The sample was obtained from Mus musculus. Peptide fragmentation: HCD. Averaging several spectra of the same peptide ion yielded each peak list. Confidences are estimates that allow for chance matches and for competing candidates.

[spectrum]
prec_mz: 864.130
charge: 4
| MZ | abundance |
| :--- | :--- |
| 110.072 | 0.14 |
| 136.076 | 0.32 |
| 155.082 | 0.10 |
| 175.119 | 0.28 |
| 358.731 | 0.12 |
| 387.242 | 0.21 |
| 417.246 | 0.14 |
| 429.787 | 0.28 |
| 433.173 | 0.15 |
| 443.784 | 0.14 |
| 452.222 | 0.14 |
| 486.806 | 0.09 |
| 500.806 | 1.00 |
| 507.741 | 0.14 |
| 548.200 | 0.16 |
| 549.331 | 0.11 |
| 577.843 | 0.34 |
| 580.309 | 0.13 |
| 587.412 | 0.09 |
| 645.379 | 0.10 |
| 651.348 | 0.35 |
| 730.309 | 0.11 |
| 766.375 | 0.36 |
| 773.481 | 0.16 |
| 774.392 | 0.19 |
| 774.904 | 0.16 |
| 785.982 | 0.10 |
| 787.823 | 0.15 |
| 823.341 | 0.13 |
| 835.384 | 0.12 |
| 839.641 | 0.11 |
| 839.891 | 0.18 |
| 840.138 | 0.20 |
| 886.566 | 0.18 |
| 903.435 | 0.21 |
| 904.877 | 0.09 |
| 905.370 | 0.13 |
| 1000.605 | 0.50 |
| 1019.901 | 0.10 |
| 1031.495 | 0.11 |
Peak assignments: immonium H (110.072), immonium Y (136.076), internal PG (155.082), y(1) (175.119), b(4)^2 (358.731), b(5)^2 (387.242), y(3) (417.246), internal PGYD (433.173), b(6)^2 (443.784), y(7)^2 (452.222), b(7)^2 (500.806), y(8)-NH3^2 (507.741), internal PGYDD (548.200), b(8)^2 (549.331), b(9)^2 (577.843), y(4) (580.309), b(3) (587.412), y(5) (651.348), y(12)-H3PO4^2 (730.309), y(6) (766.375), b(5) (773.481), y(13)-H3PO4^2 (787.823), y(14)-H3PO4^2 (823.341), prec-H3PO4^4 (839.641), prec-H3PO4^4+i (839.891), prec-H3PO4^4+2i (840.138), b(6) (886.566), y(7) (903.435), y(15)-H3PO4^2 (904.877), y(15)-H3PO4^2+i (905.370), b(7) (1000.605), y(17)-H3PO4^2 (1019.901), y(8) (1031.495)
Ranked matches: {"[iTRAQ4plex]-GLK[iTRAQ4plex]EGINPGYDDYADS[Phospho]DEDQHDAYLER": "high"}
Formula: C139[13C]6H214N37[15N]2O57P; Calculated mass: 3452.4925 Da; Explained intensity: 87%; Backbone bonds with an ion: 14 of 26; Source protein: FACT complex subunit SSRP1 (Ssrp1, Q08943); Protein's organism: Mus musculus; Order not shown by the fragments: G1-K3, Y10-D19, L25-E26